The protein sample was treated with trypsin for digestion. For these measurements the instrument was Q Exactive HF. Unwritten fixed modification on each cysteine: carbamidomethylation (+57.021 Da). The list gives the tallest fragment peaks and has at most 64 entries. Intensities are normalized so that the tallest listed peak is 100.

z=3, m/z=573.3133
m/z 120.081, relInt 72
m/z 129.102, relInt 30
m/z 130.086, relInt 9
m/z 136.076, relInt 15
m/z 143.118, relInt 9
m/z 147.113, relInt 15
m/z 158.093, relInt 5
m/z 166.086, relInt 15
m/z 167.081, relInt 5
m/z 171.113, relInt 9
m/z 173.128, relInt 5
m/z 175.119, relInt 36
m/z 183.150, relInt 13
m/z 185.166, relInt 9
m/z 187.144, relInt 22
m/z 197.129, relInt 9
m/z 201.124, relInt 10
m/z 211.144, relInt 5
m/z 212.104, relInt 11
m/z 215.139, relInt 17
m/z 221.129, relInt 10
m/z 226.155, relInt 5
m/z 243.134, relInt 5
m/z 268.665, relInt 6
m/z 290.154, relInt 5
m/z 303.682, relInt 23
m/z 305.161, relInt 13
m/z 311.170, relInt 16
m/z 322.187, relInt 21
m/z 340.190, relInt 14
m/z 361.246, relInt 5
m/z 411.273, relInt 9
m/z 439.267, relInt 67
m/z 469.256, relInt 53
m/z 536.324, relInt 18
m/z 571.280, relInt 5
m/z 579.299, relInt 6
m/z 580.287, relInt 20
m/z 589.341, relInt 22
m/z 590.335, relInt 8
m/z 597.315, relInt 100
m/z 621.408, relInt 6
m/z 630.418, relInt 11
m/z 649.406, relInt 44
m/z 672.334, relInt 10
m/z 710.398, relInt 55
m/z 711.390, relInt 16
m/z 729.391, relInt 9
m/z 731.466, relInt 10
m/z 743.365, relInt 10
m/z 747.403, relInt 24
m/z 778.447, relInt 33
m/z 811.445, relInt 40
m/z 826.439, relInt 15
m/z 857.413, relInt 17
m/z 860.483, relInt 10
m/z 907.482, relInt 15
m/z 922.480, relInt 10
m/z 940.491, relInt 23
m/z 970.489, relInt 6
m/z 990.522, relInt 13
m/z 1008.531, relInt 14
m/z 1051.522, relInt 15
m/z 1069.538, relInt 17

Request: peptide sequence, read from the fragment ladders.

With m/z 573.3133 and charge 3+, the precursor has a neutral mass of 1716.918 Da.

For the y series, read from the C-terminus and start from water plus a proton (19.018):
y1 175.119: +156.101 = R
y2 322.187: +147.068 = F
y3 469.256: +147.069 = F
y4 597.315: +128.059 = Q
y5 710.398: +113.083 = L/I
y6 811.445: +101.047 = T
y7 940.491: +129.046 = E
y8 1069.538: +129.047 = E
How far from the last y ion to MH+? 648.39 = an unassigned stretch

b ladder (N-terminus first), start = proton (1.007):
b2 226.155: +225.148 = a gap (could be K + P, in either order)
b4 439.267: +213.112 = a gap (could be G + R, or N + V, in either order)
b5 536.324: +97.057 = P
b6 649.406: +113.082 = L/I
b7 778.447: +129.041 = E
b8 907.482: +129.035 = E
b9 1008.531: +101.049 = T

Together the steps give {225.148}{213.112}PLEETLQFFR, with each open stretch written as its mass. Each L may be isoleucine.

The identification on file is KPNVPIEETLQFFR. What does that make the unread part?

225.148 Da is KP, whose residues add up to 225.148.
213.112 Da is NV, whose residues add up to 213.111.
The peptide's calculated mass is 1716.920 Da.

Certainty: high
Assignments:
175.119,y1
322.187,y2
469.256,y3
597.315,y4
710.398,y5
811.445,y6
940.491,y7
1069.538,y8
226.155,b2
439.267,b4
536.324,b5
268.665,b5 2+
649.406,b6
778.447,b7
907.482,b8
1008.531,b9
158.093,y1-NH3
305.161,y2-NH3
580.287,y4-NH3
922.480,y7-H2O
1051.522,y8-H2O
990.522,b9-H2O
411.273,a4
621.408,a6
183.150,internal-PI-CO
187.144,internal-TL-CO
197.129,internal-VP
211.144,internal-PI
212.104,internal-PN
215.139,internal-TL
243.134,internal-IE
311.170,internal-PNV
120.081,immonium F